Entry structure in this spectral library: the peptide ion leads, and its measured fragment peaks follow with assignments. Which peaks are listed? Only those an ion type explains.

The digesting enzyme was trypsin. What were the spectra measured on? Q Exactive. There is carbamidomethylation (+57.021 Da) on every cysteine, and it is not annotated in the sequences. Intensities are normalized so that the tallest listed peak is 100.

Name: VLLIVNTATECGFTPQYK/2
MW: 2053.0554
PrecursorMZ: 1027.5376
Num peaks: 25
101.072 3 immonium Q
120.081 2 immonium F
129.103 3 y1-H2O
147.113 4 y1
185.165 36 a2
198.123 3 int PQ-CO
199.181 13 int LL-CO
213.160 100 b2
216.098 4 int NT
226.118 20 int PQ
227.175 19 int LL
310.177 21 y2
326.244 69 b3
327.205 3 int IVN
340.258 4 int LLI
389.180 7 int PQY
411.332 5 a4
421.206 3 y3-NH3
439.328 7 b4
490.229 3 int TPQY
535.289 75 y4
636.336 19 y5
840.421 7 y7
1000.454 5 y8
1516.670 12 y13
How sure: 0.99

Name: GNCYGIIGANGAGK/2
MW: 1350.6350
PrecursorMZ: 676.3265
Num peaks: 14
129.103 76 y1-H2O
130.087 14 y1-NH3
133.044 100 immonium C(cam)
136.076 53 immonium Y
147.113 13 y1
172.072 62 b2
204.135 25 y2
332.102 72 b3
332.193 69 y4
446.237 26 y5
535.164 15 b5-NH3
574.292 94 y7
687.377 66 y8
857.478 33 y10
How sure: 0.99